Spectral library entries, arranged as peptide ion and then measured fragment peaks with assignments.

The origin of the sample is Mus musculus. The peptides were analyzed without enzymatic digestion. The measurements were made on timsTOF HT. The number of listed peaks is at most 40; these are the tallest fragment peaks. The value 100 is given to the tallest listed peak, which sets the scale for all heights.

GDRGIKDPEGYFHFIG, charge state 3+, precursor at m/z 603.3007
362.692 | 26 (b7-H2O 2+)
371.695 | 32 (b7 2+)
420.220 | 13 (b8 2+)
420.718 | 15
439.696 | 39
461.627 | 9
471.251 | 16
482.236 | 31 (b5-NH3)
482.573 | 38
484.745 | 23 (b9 2+)
491.570 | 78
492.238 | 71
497.208 | 9
499.263 | 32 (b5)
516.289 | 10
531.261 | 50
533.745 | 17 (y9 2+)
534.249 | 25
540.591 | 63
540.605 | 14
568.955 | 18
569.630 | 15
578.618 | 13
595.291 | 15
597.290 | 10 (parent-H2O 3+)
627.364 | 15 (b6)
652.288 | 13
654.322 | 27
659.315 | 11 (b12-H2O 2+)
668.320 | 54 (b12 2+)
712.074 | 14
723.347 | 10
723.365 | 9
723.853 | 23
736.852 | 97 (b13 2+)
737.353 | 100 (b13 2+ isotope)
742.384 | 94 (b7)
810.382 | 24 (b14 2+)
810.886 | 27 (b14 2+ isotope)
1066.510 | 10 (y9)
Confidence in the match: 0.99